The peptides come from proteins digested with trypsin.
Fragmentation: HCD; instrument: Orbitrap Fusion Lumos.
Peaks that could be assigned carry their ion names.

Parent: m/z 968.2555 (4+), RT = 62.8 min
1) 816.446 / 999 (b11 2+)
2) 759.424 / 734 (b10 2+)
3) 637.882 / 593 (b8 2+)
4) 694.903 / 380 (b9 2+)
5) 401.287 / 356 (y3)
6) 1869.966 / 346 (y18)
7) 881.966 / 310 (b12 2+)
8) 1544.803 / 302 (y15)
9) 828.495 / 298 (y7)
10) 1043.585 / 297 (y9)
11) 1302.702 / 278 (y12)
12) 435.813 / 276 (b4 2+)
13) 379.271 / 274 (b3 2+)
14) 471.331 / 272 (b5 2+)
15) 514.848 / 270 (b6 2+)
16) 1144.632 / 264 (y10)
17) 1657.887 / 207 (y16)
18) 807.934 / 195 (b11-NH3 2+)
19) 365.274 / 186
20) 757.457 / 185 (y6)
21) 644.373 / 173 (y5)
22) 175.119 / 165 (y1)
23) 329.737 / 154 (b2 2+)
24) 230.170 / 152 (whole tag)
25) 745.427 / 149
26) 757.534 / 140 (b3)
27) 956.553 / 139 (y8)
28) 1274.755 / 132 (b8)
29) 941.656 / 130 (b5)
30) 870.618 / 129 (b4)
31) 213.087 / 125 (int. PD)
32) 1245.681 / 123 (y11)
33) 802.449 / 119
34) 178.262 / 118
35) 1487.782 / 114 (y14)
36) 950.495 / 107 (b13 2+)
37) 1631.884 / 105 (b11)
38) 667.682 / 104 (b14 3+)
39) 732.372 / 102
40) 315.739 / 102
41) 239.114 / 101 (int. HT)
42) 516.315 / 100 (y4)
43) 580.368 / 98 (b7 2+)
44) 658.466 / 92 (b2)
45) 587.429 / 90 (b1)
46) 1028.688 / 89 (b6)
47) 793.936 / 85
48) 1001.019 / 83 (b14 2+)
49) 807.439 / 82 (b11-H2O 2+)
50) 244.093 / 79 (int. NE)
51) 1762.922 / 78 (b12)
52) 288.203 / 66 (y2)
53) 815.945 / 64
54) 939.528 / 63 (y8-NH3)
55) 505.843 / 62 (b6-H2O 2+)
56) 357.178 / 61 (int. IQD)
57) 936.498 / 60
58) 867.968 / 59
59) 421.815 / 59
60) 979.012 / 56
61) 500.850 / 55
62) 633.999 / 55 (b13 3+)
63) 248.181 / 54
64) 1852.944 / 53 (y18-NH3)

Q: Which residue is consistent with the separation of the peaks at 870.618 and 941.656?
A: For a gap of 71.038, the match is alanine (A), with residue mass 71.037.

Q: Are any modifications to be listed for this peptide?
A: Yes. Present: a TMT 6/10/11-plex tag on the N-terminus and a TMT 6/10/11-plex tag on K1.

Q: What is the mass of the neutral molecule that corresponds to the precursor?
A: It comes to 3868.993 Da, via (m/z − 1.00728) × 4.

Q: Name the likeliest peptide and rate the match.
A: [TMT6plex]-K[TMT6plex]AVLASMDNENMHTPDIGGQGTTSQAIQDIIR
Match confidence: very high